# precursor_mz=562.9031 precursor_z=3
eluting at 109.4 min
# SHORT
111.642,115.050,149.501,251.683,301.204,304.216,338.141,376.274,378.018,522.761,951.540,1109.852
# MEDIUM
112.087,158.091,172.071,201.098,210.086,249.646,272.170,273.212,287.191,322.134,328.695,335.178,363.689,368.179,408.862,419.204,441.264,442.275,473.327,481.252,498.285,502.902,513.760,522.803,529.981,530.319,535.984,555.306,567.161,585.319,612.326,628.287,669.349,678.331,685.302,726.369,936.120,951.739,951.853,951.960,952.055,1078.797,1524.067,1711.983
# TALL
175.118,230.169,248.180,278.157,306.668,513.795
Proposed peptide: (tmt)-GPGGGGGGGGGM(ox)S(ph)GPM(ox)R - 0.99
Molecular formula: C59[13C]4H105N21[15N]O26PS2
Bond coverage: 9 of 16
From protein: Dynein regulatory complex protein 1 (DRC1, P0DL09)
Position in protein: 593-609
Organism: Chlamydomonas reinhardtii
Neutral mass: 1685.687 Da
Residues the ladder does not order: P2-G3, G9-G14, P15-M16
Ions assigned: 175.118 = y1, 419.204 = y3, 287.191 = b1, 441.264 = b3, 498.285 = b4, 555.306 = b5, 612.326 = b6, 669.349 = b7, 726.369 = b8, 158.091 = y1-NH3, 112.087 = R-NH3 immonium, 230.169 = cleaved tag

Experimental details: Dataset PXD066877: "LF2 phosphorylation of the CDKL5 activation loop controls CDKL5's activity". organism=Chlamydomonas reinhardtii. Digestion: trypsin. MS2 fragmentation method: HCD.